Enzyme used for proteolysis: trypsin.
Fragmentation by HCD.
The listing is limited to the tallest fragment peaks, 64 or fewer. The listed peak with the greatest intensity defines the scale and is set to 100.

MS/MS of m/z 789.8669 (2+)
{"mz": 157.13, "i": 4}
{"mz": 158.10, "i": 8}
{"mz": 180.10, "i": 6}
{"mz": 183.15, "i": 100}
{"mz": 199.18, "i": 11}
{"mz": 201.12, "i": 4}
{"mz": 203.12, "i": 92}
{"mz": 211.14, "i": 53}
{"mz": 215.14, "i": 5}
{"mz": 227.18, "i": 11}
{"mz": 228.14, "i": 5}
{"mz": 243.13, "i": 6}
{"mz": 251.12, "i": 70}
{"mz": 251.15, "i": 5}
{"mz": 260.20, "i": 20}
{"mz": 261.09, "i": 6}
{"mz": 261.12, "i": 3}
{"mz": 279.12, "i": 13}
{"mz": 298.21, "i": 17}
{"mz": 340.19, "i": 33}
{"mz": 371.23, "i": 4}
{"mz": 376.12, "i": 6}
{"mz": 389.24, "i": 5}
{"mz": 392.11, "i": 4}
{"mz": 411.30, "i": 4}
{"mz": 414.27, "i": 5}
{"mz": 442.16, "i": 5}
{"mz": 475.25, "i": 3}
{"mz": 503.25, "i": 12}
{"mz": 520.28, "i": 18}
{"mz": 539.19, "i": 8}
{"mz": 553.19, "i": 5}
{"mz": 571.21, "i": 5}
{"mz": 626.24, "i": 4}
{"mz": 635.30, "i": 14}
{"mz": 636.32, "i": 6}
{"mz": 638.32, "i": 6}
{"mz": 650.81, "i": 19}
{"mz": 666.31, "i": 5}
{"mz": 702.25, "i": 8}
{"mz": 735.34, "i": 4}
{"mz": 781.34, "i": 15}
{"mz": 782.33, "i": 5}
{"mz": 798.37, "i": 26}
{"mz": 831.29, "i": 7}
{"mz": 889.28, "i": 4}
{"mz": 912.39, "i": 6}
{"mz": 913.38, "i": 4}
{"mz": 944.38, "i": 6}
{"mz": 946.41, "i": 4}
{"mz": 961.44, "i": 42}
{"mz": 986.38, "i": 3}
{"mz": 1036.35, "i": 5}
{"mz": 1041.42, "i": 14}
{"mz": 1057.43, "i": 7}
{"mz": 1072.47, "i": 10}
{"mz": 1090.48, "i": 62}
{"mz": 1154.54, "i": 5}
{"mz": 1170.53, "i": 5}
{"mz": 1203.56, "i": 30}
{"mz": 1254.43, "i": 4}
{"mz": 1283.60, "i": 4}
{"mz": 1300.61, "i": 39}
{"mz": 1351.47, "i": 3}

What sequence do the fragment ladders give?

The neutral mass calculated from the precursor m/z 789.8669 and charge 2+ is 1577.719 Da.

Stepping through the y ions from the C-terminus, beginning from water plus a proton (19.018):
y2 260.20: +241.18 = tentatively K + L/I, order unknown
y3 389.24: +129.04 = E
y4 520.28: +131.04 = M
y5 635.30: +115.02 = D
y6 798.37: +163.07 = Y
y7 961.44: +163.07 = Y
y8 1090.48: +129.04 = E
y9 1203.56: +113.08 = L/I
y10 1300.61: +97.05 = P
From the final y ion to the whole peptide (MH+): 278.12 = tentatively F + M, order unknown

Sequence with mass gaps: [278.12]PLEYYDME[241.18]. Mass does not tell L from I, so L stands for either.

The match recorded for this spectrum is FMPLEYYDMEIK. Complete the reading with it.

278.12: FM, 278.109 by calculation
241.18: IK, 241.179 by calculation
Peptide mass: 1577.715 Da (calculated).

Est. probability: 0.99
Explained peaks:
ion	m/z
int. PL-CO	183.15
int. PL	211.14
int. LE-CO	215.14
int. LE	243.13
a2	251.12
y2	260.20
int. ME	261.09
b2	279.12
int. PLE	340.19
y3-H2O	371.23
int. DME	376.12
y3	389.24
int. YYD	442.16
y4-NH3	503.25
y4	520.28
y5	635.30
y10++	650.81
int. PLEYY	666.31
int. PLEYYD	781.34
y6	798.37
y7	961.44
y8-H2O	1072.47
y8	1090.48
y9	1203.56
y10-NH3	1283.60
y10	1300.61